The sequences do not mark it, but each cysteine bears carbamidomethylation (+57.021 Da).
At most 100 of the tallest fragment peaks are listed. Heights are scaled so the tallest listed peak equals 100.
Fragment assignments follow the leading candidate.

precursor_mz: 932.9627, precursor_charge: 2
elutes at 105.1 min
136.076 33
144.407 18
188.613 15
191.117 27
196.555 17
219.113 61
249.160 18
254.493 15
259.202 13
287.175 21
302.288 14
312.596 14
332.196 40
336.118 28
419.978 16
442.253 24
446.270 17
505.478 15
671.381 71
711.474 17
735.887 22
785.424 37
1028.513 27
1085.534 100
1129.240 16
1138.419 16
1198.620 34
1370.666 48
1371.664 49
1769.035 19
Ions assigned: 446.270 y4, 671.381 y6, 785.424 y7, 1028.513 y9, 1085.534 y10, 1198.620 y11, 1370.666 y13, 219.113 b2, 332.196 b3, 191.117 a2, 336.118 int YGD, 136.076 imm Y, 1371.664 y13 13C
Leading candidate: FALYGDLGNENPQSLAR (firm, 99%)
PTMs: none | Formula: C82H125N23O27 | Monoisotopic mass: 1863.9115 Da | Error: -0.4 ppm | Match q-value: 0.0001 | Organism: Sparus aurata | Order not fixed by the main ion series: F1-A2, G5-D6, N9-E10, P12-Q13, S14-R17

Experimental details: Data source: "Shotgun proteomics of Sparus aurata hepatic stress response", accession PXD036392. Source organism: Sparus aurata. Experimental condition: material: liver; trial: overcrowding; time: 54 days. Proteins were subjected to digestion with trypsin. Instrument for these spectra: Q Exactive.